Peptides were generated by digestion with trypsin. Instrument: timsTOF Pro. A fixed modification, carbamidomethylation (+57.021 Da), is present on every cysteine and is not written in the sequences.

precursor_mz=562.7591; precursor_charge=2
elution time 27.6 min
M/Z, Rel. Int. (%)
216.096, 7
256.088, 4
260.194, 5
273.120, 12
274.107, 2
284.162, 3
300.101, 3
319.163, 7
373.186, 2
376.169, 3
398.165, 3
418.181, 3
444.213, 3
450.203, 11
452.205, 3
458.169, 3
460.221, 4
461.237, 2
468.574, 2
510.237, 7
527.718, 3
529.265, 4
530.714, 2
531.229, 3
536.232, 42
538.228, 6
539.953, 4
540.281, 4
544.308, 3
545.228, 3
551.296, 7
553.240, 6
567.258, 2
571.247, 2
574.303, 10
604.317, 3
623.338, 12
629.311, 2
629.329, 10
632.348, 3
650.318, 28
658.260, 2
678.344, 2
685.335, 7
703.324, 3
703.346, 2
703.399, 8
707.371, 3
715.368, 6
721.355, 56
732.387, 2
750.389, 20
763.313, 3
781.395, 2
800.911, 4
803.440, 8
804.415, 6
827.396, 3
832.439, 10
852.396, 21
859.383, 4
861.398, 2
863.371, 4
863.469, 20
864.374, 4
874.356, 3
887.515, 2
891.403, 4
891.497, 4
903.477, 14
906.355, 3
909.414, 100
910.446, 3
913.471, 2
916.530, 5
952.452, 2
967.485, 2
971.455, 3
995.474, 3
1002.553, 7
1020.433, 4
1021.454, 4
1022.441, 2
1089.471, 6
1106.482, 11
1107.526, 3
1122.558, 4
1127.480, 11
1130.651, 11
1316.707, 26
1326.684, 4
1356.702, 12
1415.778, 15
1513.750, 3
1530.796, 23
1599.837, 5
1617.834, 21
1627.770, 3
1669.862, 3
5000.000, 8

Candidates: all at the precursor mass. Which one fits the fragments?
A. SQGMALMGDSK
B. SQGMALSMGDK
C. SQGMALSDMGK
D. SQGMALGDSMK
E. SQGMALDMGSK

Candidate B, SQGMALSMGDK.

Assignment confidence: 99%
Annotation:
216.10  b2+
256.09  b3-NH3+
273.12  b3+
319.16  y3+
418.18  y8-NH3++
450.20  y4+
458.17  b5-NH3+
510.24  y10-H2O++
571.25  b6-NH3+
650.32  y6+
703.35  y7-H2O+
721.36  y7+
852.40  y8+
863.37  b9+
864.37  b9+ isotope
891.40  y9-H2O+
909.41  y9+
1020.43  y10-NH3+